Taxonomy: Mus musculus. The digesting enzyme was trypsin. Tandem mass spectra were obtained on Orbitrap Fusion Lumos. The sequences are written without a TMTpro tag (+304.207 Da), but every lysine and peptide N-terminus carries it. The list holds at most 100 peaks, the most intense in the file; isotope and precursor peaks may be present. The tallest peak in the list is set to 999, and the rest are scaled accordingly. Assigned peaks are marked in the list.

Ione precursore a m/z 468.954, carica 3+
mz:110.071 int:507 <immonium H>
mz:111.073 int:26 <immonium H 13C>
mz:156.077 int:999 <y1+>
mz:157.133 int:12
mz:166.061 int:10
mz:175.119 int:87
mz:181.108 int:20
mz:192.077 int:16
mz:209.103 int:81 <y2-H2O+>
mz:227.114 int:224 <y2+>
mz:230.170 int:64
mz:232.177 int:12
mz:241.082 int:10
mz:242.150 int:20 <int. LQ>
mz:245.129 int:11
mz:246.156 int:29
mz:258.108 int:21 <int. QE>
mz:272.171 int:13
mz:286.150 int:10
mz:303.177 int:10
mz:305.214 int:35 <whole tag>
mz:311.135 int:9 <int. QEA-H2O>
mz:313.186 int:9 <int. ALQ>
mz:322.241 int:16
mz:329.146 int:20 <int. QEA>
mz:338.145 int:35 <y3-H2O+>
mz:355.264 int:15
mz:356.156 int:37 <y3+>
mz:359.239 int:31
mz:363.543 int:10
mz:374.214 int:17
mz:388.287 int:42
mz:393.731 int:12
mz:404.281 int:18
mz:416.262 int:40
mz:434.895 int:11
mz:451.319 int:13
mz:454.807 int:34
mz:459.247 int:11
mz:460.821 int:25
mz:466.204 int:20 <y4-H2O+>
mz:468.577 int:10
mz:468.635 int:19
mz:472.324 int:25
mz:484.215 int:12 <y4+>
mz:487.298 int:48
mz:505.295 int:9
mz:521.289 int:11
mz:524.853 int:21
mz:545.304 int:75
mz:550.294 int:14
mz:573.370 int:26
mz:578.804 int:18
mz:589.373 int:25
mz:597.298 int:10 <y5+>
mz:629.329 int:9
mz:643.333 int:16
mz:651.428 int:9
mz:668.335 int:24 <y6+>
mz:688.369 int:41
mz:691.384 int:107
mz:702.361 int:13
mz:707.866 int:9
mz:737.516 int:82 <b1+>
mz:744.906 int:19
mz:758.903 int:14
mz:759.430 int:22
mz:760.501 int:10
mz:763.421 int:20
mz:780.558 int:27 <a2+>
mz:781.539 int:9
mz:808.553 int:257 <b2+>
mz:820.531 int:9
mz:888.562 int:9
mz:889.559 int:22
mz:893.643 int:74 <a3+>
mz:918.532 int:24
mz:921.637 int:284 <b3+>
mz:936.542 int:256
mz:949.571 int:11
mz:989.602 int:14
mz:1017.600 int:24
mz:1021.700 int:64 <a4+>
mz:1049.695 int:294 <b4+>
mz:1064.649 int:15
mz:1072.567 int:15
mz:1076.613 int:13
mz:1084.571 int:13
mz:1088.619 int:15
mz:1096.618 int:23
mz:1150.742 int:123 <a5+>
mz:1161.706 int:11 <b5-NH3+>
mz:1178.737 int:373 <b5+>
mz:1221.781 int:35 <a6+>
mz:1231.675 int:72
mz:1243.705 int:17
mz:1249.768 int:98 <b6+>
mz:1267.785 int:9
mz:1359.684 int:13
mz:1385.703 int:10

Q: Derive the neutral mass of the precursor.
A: Result 1403.840 Da; calc: (m/z − 1.00728) × 3.

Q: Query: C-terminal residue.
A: Histidine, symbol H.

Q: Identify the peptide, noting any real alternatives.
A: KALQEAH, 99%

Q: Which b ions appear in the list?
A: b1, b2, b3, b4, b5 and b6.

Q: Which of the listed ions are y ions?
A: y1, y2, y3, y4, y5 and y6.